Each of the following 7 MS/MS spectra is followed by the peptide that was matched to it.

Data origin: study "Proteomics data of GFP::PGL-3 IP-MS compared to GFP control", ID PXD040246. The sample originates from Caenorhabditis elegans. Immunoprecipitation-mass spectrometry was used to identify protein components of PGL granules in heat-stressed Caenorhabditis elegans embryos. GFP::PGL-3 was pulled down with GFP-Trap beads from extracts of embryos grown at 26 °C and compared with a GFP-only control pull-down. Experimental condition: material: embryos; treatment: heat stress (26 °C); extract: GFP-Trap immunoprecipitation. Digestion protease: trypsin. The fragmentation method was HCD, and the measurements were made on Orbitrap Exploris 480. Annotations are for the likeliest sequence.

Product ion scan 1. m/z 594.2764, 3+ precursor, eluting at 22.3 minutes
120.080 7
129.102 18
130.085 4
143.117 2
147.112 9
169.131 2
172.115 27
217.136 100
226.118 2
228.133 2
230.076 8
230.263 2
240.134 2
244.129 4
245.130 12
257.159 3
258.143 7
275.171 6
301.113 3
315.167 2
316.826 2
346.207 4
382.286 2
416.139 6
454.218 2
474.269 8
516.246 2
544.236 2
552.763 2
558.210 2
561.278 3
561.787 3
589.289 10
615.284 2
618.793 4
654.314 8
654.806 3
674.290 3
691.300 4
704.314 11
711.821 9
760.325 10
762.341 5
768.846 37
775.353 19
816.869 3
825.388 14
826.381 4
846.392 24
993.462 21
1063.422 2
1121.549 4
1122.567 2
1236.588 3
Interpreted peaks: y(1) = 147.112, y(2) = 275.171, y(3) = 346.207, y(4) = 474.269, y(5) = 589.289, y(6) = 704.314, y(7) = 775.353, y(8) = 846.392, y(9) = 993.462, y(10) = 1121.549, y(10) 2+ = 561.278, y(11) = 1236.588, y(11) 2+ = 618.793, y(12) 2+ = 654.314, y(13) 2+ = 711.821, y(14) 2+ = 768.846, y(15) 2+ = 825.388, b(2) = 245.130, y(1)-H2O = 129.102, y(1)-NH3 = 130.085, y(2)-H2O = 257.159, y(2)-NH3 = 258.143, y(10)-NH3 2+ = 552.763, y(14)-NH3 2+ = 760.325, y(15)-NH3 2+ = 816.869, a(2) = 217.136, int. IN = 228.133, int. ND = 230.076, int. DK = 244.129, int. NDA = 301.113, int. ADK = 315.167, int. NDAD = 416.139, imm F = 120.080
Shortlist:
#1 MINDADKFAADDQAQK (prob. 99%)
Chemical formula: C74H117N21O28S; Error: -1.3 ppm; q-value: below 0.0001

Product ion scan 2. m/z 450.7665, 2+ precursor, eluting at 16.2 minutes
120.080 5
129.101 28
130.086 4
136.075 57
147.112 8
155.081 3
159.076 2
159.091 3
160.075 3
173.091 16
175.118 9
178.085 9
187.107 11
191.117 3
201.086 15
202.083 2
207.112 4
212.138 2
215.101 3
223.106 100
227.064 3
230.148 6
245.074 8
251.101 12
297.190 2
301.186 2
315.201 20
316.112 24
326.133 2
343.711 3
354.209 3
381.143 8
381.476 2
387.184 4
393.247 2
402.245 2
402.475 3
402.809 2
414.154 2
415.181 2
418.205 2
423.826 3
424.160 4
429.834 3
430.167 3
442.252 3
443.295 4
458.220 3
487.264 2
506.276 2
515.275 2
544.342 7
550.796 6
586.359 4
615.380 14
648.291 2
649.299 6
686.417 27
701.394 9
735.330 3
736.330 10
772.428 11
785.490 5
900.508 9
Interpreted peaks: y(1) = 175.118, y(3) = 402.245, y(6) = 701.394, y(7) = 772.428, precursor-NH3 2+ = 442.252
Shortlist:
#1 KADALNLR (prob. 90%)
Chemical formula: C38H69N13O12; Error: -0.5 ppm; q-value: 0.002

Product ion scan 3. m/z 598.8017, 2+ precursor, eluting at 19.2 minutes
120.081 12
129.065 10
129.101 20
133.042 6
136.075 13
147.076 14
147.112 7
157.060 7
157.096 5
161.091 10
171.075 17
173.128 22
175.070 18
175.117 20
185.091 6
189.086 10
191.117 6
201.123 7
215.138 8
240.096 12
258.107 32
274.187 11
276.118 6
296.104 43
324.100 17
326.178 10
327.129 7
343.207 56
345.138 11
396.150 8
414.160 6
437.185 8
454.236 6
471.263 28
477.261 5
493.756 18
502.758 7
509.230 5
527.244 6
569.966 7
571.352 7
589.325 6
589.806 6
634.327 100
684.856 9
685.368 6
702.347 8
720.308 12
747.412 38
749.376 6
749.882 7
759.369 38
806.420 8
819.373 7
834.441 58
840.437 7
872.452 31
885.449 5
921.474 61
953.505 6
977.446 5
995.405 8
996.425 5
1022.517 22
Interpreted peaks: y(1) = 175.117, y(3) = 343.207, y(4) = 471.263, y(5) = 634.327, y(6) = 747.412, y(7) = 834.441, y(8) = 921.474, y(9) = 1022.517, b(2) = 175.070, b(3) = 276.118, y(3)-NH3 = 326.178, y(4)-NH3 = 454.236, y(9)-H2O 2+ = 502.758, b(2)-H2O = 157.060, b(3)-H2O = 258.107, b(4)-H2O = 345.138, a(2) = 147.076, int. ST-CO = 161.091, int. ST-H2O = 171.075, int. SL-CO = 173.128, int. ST = 189.086, int. SL = 201.123, imm Y = 136.075
Shortlist:
#1 SSTSSLYQPAR (prob. 99%)
Chemical formula: C50H81N15O19; Error: +4.6 ppm; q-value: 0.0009

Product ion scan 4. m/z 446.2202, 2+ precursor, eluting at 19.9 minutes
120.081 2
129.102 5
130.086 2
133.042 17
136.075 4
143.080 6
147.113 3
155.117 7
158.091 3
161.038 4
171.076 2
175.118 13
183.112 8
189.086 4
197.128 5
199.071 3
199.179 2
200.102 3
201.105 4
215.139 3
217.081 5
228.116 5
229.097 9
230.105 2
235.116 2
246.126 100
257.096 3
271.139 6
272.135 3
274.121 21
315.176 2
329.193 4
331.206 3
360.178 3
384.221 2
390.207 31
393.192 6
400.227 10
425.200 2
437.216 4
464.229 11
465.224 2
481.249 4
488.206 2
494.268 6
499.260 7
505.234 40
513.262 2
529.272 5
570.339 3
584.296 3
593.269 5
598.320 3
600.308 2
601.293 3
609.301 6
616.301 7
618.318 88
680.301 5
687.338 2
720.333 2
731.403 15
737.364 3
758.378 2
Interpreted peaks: y(1) = 175.118, y(3) = 390.207, y(4) = 505.234, y(5) = 618.318, y(6) = 731.403, b(2) = 274.121, y(1)-NH3 = 158.091, y(2)-NH3 = 272.135, y(4)-NH3 = 488.206, y(5)-H2O = 600.308, y(5)-NH3 = 601.293, a(1) = 133.042, a(2) = 246.126, precursor-H2O 2+ = 437.216, int. DT-CO = 189.086, int. DT-H2O = 199.071, int. DT = 217.081
Shortlist:
#1 C(+57.02)LIDTNR (prob. 99%)
Chemical formula: C35H62N12O13S; Error: -2.4 ppm; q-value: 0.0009

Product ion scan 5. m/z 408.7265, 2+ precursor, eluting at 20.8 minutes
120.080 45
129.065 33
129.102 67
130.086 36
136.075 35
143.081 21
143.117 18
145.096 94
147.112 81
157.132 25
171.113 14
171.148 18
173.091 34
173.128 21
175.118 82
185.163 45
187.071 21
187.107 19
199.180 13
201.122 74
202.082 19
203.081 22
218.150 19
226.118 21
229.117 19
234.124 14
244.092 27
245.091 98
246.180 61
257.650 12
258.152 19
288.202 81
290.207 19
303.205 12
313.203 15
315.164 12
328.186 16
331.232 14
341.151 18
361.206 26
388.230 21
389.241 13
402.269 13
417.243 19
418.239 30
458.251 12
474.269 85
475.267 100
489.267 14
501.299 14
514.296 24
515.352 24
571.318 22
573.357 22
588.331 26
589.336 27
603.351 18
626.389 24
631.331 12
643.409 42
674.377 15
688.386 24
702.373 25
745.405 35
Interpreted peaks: y(1) = 147.112, y(2) = 246.180, y(3) = 361.206, y(5) = 573.357, y(6) = 688.386, y(7) = 745.405, b(2) = 129.065, b(3) = 244.092, y(1)-H2O = 129.102, y(1)-NH3 = 130.086
Shortlist:
#1 AGDVIDVK (prob. 98%)
Chemical formula: C35H61N9O13; Error: -0.5 ppm; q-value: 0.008

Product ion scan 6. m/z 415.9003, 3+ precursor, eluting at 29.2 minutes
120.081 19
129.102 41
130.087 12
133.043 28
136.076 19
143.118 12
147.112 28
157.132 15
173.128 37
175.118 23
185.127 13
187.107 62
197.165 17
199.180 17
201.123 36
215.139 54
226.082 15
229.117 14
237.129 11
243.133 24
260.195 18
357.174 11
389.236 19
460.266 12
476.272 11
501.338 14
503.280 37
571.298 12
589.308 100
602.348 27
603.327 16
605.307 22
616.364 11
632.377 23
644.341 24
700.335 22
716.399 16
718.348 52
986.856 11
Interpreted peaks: y(1) = 147.112, y(2) = 260.195, y(3) = 389.236, y(4) = 503.280, y(5) = 602.348, b(5) = 644.341, y(1)-H2O = 129.102, y(1)-NH3 = 130.087, imm C(cam) = 133.043
Shortlist:
#1 KLLEC(+57.02)VNELK (prob. 99%)
Chemical formula: C54H96N14O17S; Error: -0.6 ppm; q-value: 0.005

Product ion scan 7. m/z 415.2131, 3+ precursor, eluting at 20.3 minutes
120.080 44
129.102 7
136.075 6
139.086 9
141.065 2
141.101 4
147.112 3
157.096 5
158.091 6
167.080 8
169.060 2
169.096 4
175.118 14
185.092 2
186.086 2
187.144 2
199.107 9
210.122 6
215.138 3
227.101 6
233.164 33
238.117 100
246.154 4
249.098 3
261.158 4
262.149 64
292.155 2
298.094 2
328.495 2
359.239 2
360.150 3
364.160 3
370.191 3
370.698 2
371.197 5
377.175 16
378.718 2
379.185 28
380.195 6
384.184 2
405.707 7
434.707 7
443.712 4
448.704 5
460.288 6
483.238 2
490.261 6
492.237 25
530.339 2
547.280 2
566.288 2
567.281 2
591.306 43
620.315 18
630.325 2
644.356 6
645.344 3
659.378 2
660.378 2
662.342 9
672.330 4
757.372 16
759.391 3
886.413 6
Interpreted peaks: y(1) = 175.118, y(2) = 246.154, y(3) = 359.239, y(4) = 460.288, y(5) = 620.315, y(6) = 757.372, y(7) = 886.413, y(7) 2+ = 443.712, y(8) 2+ = 492.237, y(8) 3+ = 328.495, b(2) = 261.158, y(1)-NH3 = 158.091, y(7)-H2O 2+ = 434.707, a(2) = 233.164, int. PEH = 364.160, imm F = 120.080
Shortlist:
#1 FIPEHC(+57.02)TIAR (prob. 99%)
Chemical formula: C55H86N16O15S; Error: -0.4 ppm; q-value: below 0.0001